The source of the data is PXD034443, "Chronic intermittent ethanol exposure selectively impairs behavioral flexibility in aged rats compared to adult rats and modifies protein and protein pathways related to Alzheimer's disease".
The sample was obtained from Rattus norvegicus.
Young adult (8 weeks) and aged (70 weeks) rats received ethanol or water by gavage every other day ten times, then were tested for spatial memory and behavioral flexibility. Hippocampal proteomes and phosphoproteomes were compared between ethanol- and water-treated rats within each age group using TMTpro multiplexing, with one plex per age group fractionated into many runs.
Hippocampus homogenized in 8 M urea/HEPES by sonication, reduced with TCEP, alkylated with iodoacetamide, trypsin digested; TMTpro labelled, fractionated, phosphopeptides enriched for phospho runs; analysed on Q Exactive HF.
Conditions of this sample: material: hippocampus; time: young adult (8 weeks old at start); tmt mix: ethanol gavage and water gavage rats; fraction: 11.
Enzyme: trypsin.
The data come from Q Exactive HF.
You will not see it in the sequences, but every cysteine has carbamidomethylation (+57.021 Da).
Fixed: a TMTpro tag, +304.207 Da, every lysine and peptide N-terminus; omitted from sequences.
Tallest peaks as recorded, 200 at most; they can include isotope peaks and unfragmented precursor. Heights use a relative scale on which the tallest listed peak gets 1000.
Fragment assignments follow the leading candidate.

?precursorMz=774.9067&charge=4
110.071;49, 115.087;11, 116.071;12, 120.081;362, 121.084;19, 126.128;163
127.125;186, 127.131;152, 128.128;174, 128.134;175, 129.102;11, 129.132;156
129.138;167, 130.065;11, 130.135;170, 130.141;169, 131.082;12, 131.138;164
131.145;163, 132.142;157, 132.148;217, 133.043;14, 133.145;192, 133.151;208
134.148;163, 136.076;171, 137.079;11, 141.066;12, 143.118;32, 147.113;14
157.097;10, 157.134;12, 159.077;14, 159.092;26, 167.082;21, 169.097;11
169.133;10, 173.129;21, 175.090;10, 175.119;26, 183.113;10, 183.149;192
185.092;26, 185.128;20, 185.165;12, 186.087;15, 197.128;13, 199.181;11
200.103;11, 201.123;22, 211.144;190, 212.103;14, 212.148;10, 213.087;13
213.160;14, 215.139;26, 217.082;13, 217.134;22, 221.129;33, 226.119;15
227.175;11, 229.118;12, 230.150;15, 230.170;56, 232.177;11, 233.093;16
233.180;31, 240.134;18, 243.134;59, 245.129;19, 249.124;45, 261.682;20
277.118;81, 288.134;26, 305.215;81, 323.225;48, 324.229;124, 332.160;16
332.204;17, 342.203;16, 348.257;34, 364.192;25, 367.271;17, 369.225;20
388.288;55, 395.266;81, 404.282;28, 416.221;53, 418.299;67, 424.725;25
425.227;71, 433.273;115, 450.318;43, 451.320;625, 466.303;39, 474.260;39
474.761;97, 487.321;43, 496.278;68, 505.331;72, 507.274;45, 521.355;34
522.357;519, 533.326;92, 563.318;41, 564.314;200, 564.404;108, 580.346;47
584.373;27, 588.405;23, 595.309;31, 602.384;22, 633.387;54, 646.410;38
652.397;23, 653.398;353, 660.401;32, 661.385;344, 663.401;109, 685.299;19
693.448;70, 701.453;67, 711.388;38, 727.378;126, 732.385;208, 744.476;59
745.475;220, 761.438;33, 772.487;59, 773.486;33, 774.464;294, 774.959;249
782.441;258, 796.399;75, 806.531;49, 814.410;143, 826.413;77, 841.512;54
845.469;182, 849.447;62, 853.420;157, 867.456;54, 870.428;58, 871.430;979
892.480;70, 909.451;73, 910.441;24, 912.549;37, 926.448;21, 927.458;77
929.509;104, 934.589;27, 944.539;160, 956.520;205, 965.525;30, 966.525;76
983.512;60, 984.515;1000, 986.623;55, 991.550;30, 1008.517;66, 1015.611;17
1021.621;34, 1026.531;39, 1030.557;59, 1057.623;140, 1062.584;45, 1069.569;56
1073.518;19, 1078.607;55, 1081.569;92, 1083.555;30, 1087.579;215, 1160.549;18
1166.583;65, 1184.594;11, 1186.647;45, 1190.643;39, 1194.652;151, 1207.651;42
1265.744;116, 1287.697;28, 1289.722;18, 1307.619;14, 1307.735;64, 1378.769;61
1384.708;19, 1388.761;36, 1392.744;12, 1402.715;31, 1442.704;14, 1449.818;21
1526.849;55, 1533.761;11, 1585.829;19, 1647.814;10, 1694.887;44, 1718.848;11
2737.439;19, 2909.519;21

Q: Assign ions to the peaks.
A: 451.32 = y1 +K | 522.36 = y2 +A | 261.68 = y2^2+ | 653.40 = y3 +M | 782.44 = y4 +E | 929.51 = y5 +F | 1030.56 = y6 +T | 1087.58 = y7 +G | 1186.65 = y8 +V | 1287.70 = y9 +T | 1402.72 = y10 +D | 1533.76 = y11 +M | 1647.81 = y12 +N | 1718.85 = y13 +A | 433.27 = b1 +Q | 564.31 = b2 +M | 727.38 = b3 +Y | 814.41 = b4 +S | 871.43 = b5 +G | 984.52 = b6 +I | 1081.57 = b7 +P | 1194.65 = b8 +I | 1307.74 = b9 +I | 1378.77 = b10 +A | 1449.82 = b11 +A | 1694.89 = b13 +NM | 505.33 = y2-17 | 507.27 = y6-17^2+ | 1069.57 = y7-18 | 1384.71 = y10-18 | 796.40 = b4-18 | 853.42 = b5-18 | 1289.72 = b9-18 | 956.52 = a6 | 129.10 = int VG-28 | 131.08 = int GT-28 | 141.07 = int GT-18 | 157.10 = int VG | 157.13 = int IA-28 | 159.08 = int GT | 173.13 = int TV-28 | 183.11 = int TV-18 | 183.15 = int IP-28 | 185.13 = int IA | 186.09 = int AN | 199.18 = int II-28 | 201.12 = int TV | 211.14 = int IP | 217.08 = int DT | 221.13 = int TF-28 | 227.18 = int II | 249.12 = int TF | 277.12 = int FE | 324.23 = int IPI | 395.27 = int PIIA | 466.30 = int PIIAA | 580.35 = int PIIAAN | 120.08 = F immonium | 136.08 = Y immonium | 305.22 = tag ion | 126.13 = tag reporter | 127.13 = tag reporter | 127.13 = tag reporter | 128.13 = tag reporter | 128.13 = tag reporter | 129.13 = tag reporter | 129.14 = tag reporter | 130.14 = tag reporter | 130.14 = tag reporter | 131.14 = tag reporter | 131.15 = tag reporter | 132.14 = tag reporter | 132.15 = tag reporter | 133.15 = tag reporter | 133.15 = tag reporter | 134.15 = tag reporter | 121.08 = F immonium iso1 | 137.08 = Y immonium iso1 | 212.15 = int IP iso1

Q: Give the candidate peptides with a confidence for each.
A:
1. QMYSGIPIIAANMDTVGTFEMAK, 99%
Probably co-isolated: SDPGALVIPFSGALELK/3 at m/z 774.79, with 564.40 = y2 | 693.45 = y3 | 732.39 = b5 | 806.53 = y4 | 845.47 = b6 | 934.59 = y6 | 944.54 = b7 | 1021.62 = y7 | 1057.62 = b8 | 1265.74 = y9